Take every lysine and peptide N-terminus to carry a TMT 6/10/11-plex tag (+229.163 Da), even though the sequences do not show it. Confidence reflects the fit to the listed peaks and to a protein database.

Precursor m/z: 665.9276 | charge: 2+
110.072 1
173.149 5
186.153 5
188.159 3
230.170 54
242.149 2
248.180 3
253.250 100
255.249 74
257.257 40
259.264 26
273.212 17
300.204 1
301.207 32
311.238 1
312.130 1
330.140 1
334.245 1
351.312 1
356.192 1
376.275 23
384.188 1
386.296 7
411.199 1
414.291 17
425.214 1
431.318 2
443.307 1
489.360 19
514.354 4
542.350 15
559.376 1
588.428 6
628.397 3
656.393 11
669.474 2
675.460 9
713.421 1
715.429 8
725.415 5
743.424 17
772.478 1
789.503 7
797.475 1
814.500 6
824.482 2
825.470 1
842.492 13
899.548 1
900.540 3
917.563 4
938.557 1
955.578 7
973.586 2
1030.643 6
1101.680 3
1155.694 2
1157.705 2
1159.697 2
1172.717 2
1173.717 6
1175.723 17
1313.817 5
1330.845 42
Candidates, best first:
1. ALQNSVLK 99%
PTMs: only the fixed ones
Elemental formula: C54[13C]8H109N13[15N]2O16
Theoretical neutral mass: 1329.8386 Da
Mass error: +1.6 ppm
Cleavages seen: 7 of 7
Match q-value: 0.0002
Protein match: Fructose-bisphosphate aldolase (KIW84_065976, A0A9D4WGV9)
Position in protein: 332-339
Protein's organism: Pisum sativum
Order taken from the database: none
Explained peaks: 230.170 tag ion, 1330.845 p, 301.207 b1, 376.275 y1, 489.360 y2, 273.212 a1, 743.424 b5, 414.291 b2, 542.350 b3, 842.492 b6, 656.393 b4, 675.460 y4, 715.429 a5, 386.296 a2, 955.578 b7, 789.503 y5, 814.500 a6, 588.428 y3, 1030.643 y7, 725.415 b5-H2O, 514.354 a3, 917.563 y6, 628.397 a4, 900.540 y6-NH3, 824.482 b6-H2O, 938.557 b7-NH3, 772.478 y5-NH3, 899.548 y6-H2O, 330.140 int(QNS), 356.192 int(LQN), 312.130 int(QNS-H2O), 825.470 b6-NH3

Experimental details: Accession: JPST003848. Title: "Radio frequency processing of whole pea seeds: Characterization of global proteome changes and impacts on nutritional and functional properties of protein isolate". This one is from Lathyrus oleraceus subsp. oleraceus. Sample details: material: seed protein isolate. The protease used was trypsin. The measurements were made on Q Exactive.